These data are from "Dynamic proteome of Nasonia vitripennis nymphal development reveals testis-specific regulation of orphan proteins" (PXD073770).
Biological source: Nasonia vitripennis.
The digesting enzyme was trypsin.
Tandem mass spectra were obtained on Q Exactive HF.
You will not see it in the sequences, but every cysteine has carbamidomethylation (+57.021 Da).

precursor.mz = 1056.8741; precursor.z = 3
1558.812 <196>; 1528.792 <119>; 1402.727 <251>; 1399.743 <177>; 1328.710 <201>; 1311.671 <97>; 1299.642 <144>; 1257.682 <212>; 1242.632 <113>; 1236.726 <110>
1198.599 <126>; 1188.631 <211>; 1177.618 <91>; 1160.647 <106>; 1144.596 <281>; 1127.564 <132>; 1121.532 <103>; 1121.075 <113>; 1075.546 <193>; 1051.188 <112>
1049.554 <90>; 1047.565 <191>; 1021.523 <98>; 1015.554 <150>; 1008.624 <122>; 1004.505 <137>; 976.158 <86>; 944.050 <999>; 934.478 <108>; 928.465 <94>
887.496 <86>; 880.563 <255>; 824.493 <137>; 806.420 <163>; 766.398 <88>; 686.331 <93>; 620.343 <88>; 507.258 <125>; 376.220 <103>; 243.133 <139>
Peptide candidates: {"LEAEKDELQAALEEAEAALEQEENKVLR": "probable, 90%"}
Chemical formula: C134H222N36O52 | Monoisotopic mass: 3167.5834 Da | Precursor mass error: +5.4 ppm | Observed mass: 3167.600 Da | Order not shown by the fragments: L1-E2, A3-K5, Q9-A10, E13-A15, E22-R28
Assigned peaks: 243.133 b2, 620.343 y10-H2O^2+, 686.331 b6, 887.496 y7, 928.465 b8, 976.158 y26^3+, 1004.505 b19-NH3^2+, 1015.554 y8, 1021.523 y18^2+, 1051.188 parent-NH3^3+, 1121.075 y20^2+, 1127.564 b10, 1144.596 y9, 1177.618 y21^2+, 1198.599 b11, 1257.682 y10, 1299.642 y23^2+, 1311.671 b12, 1328.710 y11, 1399.743 y12, 1528.792 y13